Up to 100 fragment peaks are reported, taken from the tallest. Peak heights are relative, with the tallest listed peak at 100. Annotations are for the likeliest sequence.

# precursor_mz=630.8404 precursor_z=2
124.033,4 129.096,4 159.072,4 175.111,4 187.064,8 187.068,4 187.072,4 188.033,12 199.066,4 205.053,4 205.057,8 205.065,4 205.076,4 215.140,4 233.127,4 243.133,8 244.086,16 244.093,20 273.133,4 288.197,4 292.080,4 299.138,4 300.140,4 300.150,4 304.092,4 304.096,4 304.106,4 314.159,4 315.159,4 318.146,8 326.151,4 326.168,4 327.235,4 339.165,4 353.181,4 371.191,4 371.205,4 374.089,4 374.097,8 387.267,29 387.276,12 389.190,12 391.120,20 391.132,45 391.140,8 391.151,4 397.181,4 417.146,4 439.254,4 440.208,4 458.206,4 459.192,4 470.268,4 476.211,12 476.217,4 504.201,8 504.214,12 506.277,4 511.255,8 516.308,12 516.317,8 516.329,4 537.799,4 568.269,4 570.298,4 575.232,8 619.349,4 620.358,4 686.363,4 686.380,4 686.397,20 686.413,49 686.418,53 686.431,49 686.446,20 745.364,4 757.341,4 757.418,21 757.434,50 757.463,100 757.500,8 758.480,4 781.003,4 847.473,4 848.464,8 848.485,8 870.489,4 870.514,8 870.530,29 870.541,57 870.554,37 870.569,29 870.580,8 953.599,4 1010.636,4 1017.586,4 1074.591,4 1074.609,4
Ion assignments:
| m/z | ion |
|---|---|
| 757.463 | y7 |
| 870.541 | y8 |
| 686.418 | y6 |
| 391.132 | b4 |
| 244.093 | b3 |
| 387.276 | y3 |
| 389.190 | internal-AGM(ox)I |
| 504.214 | b5 |
| 318.146 | internal-GM(ox)I |
| 511.255 | b6-CH4SO |
| 516.317 | y4 |
| 187.072 | b2 |
| 288.197 | y2 |
| 371.191 | internal-AGLE |
| 476.217 | a5 |
| 537.799 | y10^2 |
| 745.364 | b8 |
| 1017.586 | y9 |
| 1074.591 | y10 |
Best hit: DAGM(ox)IAGLEVLR
Certainty: very strong, 99%
Not ruled out: nothing close
Error: +9.4 ppm | Share of listed intensity explained: 34% | Order taken from the database: D1-A2, G7-L8, L11-R12

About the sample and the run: Species: Chlamydomonas reinhardtii. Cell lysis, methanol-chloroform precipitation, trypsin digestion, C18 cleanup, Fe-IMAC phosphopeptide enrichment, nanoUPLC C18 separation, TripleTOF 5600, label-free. Proteins were digested with trypsin. Acquisition was done on TripleTOF 5600.